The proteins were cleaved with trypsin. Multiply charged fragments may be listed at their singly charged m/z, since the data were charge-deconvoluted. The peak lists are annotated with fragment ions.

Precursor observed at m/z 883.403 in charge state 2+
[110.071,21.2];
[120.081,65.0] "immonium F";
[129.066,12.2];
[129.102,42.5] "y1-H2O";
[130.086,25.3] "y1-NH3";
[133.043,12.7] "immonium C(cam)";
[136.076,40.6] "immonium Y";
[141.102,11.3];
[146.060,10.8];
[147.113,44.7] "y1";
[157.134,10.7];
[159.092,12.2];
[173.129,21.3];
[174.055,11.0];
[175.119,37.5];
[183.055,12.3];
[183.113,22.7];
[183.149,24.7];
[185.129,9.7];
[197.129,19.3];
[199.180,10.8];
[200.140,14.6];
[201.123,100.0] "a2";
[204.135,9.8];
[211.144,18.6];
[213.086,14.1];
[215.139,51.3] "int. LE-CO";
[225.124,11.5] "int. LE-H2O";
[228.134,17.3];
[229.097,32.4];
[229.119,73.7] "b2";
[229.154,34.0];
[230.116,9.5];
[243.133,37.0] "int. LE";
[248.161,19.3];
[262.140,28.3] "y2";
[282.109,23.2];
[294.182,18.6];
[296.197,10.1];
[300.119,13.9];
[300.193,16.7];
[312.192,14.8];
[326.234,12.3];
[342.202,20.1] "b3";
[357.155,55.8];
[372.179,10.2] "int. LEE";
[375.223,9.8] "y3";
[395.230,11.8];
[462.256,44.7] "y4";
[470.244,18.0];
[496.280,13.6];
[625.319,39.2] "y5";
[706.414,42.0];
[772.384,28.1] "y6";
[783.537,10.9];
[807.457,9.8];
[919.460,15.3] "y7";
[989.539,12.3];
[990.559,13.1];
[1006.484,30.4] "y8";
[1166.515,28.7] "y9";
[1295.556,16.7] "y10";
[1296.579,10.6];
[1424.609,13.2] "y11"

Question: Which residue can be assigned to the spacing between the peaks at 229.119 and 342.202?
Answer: Subtraction gives 113.083, which matches the residue mass of leucine or isoleucine (L/I) (113.084).

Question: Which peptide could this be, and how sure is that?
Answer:
1. LDLEEC(cam)SFFYSLDK [0.99]

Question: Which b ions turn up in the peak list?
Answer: b2 and b3.